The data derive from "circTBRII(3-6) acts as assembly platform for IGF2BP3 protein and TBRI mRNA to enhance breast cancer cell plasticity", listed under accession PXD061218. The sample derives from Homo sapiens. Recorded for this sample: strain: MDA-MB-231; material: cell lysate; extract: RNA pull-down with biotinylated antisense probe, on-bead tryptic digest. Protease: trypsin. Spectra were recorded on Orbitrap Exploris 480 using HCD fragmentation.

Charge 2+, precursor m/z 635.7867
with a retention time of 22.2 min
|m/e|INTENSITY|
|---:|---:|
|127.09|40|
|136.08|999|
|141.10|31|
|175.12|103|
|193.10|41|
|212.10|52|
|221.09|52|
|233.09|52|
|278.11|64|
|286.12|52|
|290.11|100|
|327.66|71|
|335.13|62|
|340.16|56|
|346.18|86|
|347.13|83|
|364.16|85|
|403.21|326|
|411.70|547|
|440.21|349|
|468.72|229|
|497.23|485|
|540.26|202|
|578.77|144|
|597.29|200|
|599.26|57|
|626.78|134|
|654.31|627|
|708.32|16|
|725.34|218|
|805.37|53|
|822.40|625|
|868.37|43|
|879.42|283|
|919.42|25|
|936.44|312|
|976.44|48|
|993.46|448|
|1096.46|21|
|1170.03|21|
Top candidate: GGYGGGPAGGHGGNR
Probability correct: 99%
Mods: none | Chemical formula: C51H75N21O18 | Matched intensity: 93% | Source protein: ATP-dependent DNA/RNA helicase DHX36 (DHX36, Q9H2U1) | Location: 20-34 | Organism: Homo sapiens | Measured neutral mass: 1269.559 Da | Peptide ends: one end was not made by the enzyme | Stretches of unproven order: G13-N14
Matched peaks:
- 136.08: Y immonium
- 654.31: y7
- 822.40: y9
- 411.70: y9²⁺
- 497.23: y12²⁺
- 993.46: y12
- 440.21: y10²⁺
- 403.21: y4
- 936.44: y11
- 879.42: y10
- 468.72: y11²⁺
- 725.34: y8
- 540.26: y5
- 597.29: y6
- 578.77: y13²⁺
- 626.78: precursor-H2O²⁺
- 175.12: y1
- 346.18: y3
- 327.66: y7²⁺
- 278.11: b3
- 335.13: b4
- 599.26: b8-H2O
- 805.37: y9-NH3
- 221.09: internal GY
- 212.10: internal GGP
- 976.44: y12-NH3
- 868.37: b11
- 193.10: internal GY-CO
- 919.42: y11-NH3
- 1096.46: b14
- 708.32: y8-NH3